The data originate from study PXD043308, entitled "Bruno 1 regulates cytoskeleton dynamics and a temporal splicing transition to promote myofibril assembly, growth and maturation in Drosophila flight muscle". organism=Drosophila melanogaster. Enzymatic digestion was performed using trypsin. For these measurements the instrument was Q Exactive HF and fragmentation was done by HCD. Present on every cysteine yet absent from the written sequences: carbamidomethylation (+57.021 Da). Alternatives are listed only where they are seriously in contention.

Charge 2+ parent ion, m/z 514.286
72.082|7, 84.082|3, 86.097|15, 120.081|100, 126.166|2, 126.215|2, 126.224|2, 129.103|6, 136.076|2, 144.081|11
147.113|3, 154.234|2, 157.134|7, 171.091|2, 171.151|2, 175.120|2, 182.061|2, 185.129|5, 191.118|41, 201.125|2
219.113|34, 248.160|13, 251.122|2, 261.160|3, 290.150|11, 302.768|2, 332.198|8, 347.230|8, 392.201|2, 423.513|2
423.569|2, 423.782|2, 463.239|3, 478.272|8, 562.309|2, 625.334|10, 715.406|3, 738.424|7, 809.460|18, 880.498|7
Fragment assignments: 147.113 -> y1 +K, 248.160 -> y2 +T, 347.230 -> y3 +V, 478.272 -> y4 +M, 625.334 -> y5 +F, 738.424 -> y6 +L, 809.460 -> y7 +A, 880.498 -> y8 +A, 219.113 -> b2 +FA, 290.150 -> b3 +A, 129.103 -> y1-H2O, 191.118 -> a2, 157.134 -> internal AL-CO, 185.129 -> internal AL, 201.125 -> internal VT, 261.160 -> internal LF, 332.198 -> internal ALF, 392.201 -> internal LFM, 463.239 -> internal ALFM, 72.082 -> immonium V, 84.082 -> immonium K-NH3, 86.097 -> immonium L/I, 120.081 -> immonium F
Proposed peptide: FAALFMVTK (99%)
Formula: C50H78N10O11S
Monoisotopic mass: 1026.5572 Da
Intensity explained: 89%
Bond coverage: 8 of 8
Order not shown by the fragments: none